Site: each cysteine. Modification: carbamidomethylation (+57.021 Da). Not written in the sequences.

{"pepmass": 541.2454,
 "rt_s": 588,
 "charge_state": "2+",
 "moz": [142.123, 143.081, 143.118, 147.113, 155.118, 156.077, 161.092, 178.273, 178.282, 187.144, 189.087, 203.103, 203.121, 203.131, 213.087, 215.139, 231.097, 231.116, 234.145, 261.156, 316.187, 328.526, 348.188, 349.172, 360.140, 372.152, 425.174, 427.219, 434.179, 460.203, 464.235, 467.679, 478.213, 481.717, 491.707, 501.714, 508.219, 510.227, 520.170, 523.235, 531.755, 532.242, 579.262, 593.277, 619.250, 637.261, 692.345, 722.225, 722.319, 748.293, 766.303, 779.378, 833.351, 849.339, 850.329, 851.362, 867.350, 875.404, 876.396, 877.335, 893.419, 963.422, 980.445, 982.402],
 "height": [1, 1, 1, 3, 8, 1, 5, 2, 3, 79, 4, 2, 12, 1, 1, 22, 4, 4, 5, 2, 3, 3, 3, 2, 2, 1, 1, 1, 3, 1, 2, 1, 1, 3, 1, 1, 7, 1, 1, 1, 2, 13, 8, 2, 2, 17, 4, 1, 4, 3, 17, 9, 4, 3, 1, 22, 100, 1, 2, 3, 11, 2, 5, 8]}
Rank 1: TLTEECSNK
Certainty: 99%
Lower-ranked matches: none
Mods: only the fixed ones
Chemical formula: C42H72N12O19S
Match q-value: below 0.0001
Taxon: Homo sapiens
Precursor neutral mass: 1080.476 Da
Fragment annotation: y7 at 867.350 | a2 at 187.144 | b2 at 215.139 | y6 at 766.303 | y5 at 637.261 | precursor-H2O 2+ at 532.242 | y4 at 508.219 | internal-TE at 231.097 | y3 at 348.188 | y7 2+ at 434.179 | y1 at 147.113 | b3 at 316.187 | y6-H2O at 748.293 | y7-H2O at 849.339 | y8-H2O 2+ at 481.717 | y5-H2O at 619.250 | y2 at 261.156 | internal-TEE at 360.140 | internal-TE-CO at 203.103 | y7-H2O 2+ at 425.174 | internal-TE-H2O at 213.087 | y7-NH3 at 850.329 | b4-H2O at 427.219 | internal-TEEC at 520.170
Another precursor seems to contribute: VMEEESTEK, 2+, precursor 541.24. Ions: b2 at 231.116 | y4 at 464.235 | y5 at 593.277 | y6 at 722.319 | y7 at 851.362 | y8 at 982.402

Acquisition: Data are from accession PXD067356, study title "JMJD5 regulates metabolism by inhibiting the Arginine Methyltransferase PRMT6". Species in the dataset: Homo sapiens and Mus musculus. The sample: genotype: JMJD5 catalytically dead mutant. Protein digestion was performed with trypsin. Tandem mass spectra were obtained on Orbitrap Fusion Lumos by means of HCD fragmentation.